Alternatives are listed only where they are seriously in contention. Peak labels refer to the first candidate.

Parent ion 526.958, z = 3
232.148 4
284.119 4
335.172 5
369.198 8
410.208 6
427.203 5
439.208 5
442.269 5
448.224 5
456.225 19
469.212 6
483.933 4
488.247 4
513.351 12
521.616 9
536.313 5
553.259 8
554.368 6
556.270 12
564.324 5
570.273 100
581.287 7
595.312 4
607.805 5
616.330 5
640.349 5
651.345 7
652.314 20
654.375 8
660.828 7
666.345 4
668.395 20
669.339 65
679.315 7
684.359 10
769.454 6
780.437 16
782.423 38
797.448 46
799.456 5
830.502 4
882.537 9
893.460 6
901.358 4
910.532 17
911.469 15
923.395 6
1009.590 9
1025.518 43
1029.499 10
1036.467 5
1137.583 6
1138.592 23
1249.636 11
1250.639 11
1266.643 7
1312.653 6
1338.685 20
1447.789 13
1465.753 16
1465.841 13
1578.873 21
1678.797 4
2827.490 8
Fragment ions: 570.27 = y5 | 669.34 = y6 | 797.45 = b7 | 1025.52 = y9 | 782.42 = y7 | 1138.59 = y10 | 1578.87 = precursor | 652.31 = y6-NH3 | 456.23 = y4 | 910.53 = b8 | 911.47 = y8 | 1447.79 = y13-H2O | 1250.64 = y11-NH3 iso1 | 1249.64 = y11-NH3 | 1009.59 = b9 | 882.54 = a8 | 369.20 = y3 | 1266.64 = y11 | 660.83 = y12-NH3(2+) | 893.46 = y8-H2O | 554.37 = b5 | 769.45 = a7 | 335.17 = y6(2+) | 439.21 = y4-NH3
Sequence: LKAQLNELVNSHGR
Reliability: almost certain
Could also be: none
Explained intensity: 63% | Bond coverage: 9 of 13 | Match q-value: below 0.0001 | From protein: Envoplakin (EVPL, Q92817) | Residues: 1273-1286 | Neutral mass: 1577.852 Da

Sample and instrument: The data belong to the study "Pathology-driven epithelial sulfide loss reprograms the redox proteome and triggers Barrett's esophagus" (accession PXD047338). The sample was prepared from Homo sapiens. Recorded for this sample: material: esophageal biopsy. For digestion, trypsin was used. Acquired on timsTOF Pro 2.